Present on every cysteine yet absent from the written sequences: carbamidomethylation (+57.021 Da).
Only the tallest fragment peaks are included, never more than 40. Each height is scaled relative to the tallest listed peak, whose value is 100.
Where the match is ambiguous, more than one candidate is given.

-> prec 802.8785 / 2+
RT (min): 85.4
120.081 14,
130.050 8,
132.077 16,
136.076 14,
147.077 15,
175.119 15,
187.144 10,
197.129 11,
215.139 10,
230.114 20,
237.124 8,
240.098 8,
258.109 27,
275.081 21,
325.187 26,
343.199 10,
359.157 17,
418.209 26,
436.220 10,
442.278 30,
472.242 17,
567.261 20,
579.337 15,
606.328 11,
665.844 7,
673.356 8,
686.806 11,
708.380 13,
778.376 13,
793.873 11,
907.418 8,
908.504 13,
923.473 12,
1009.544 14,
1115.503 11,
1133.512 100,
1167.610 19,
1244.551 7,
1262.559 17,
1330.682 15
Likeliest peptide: ITQEPEEGDGLW[Oxidation]SK, probability 75%
Matched peaks:
  436.220 y3
  606.328 y5
  778.376 y7
  907.418 y8
  1133.512 y10
  567.261 y10++
  1262.559 y11
  215.139 b2
  343.199 b3
  472.242 b4
  418.209 y3-H2O
  1115.503 y10-H2O
  1244.551 y11-H2O
  686.806 y12-H2O++
  197.129 b2-H2O
  325.187 b3-H2O
  187.144 a2
  793.873 parent-H2O++
  230.114 internal TQ
  240.098 internal QE-H2O
  258.109 internal QE
  359.157 internal TQE

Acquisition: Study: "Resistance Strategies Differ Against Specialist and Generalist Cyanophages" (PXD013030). Sample conditions: organism: Synechococcus; treatment: cyanophage infection. The enzyme used for digestion was trypsin. For these measurements the instrument was Q Exactive and fragmentation was done by HCD.